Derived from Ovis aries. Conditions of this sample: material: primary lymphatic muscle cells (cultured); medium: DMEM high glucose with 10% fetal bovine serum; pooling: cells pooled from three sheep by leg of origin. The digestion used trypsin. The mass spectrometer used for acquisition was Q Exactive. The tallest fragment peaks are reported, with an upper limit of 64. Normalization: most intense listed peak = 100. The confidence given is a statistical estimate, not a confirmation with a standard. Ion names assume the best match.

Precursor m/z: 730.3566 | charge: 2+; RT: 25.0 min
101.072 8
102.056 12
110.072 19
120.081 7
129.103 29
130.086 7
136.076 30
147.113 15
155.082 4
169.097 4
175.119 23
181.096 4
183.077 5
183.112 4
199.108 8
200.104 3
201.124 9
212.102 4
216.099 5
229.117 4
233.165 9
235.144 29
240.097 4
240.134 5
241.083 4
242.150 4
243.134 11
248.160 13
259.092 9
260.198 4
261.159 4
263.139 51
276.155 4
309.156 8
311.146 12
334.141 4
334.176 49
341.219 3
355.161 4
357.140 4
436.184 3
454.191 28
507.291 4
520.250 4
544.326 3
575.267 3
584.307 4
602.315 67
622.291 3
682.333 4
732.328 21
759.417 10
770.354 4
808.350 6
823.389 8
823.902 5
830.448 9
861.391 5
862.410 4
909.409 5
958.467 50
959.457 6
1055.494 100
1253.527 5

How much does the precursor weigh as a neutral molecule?
From (m/z − 1.00728) × 2 we get 1458.699 Da.

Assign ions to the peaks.
E immonium 102.06 | y1-H2O 129.10 | y1-NH3 130.09 | Y immonium 136.08 | y1 147.11 | AP internal 169.10 | a2 235.14 | AAP internal 240.13 | y2 248.16 | b2 263.14 | b3 334.18 | PAGE internal 355.16 | PSGD internal 357.14 | PPSGD internal 454.19 | y6-H2O 584.31 | y6 602.32 | y9 861.39 | y11 1055.49

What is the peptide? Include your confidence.
VYAAPPSGDPAGETK
How sure: very high

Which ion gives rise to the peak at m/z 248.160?
At m/z 248.160: y2, corresponding to the last 2 residues (TK), charge 1+.

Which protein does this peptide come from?
Phosphohistidine phosphatase 1 (PHPT1, A0AC11EDD6), residues 27 to 41; number of other genes with the same peptide: 1.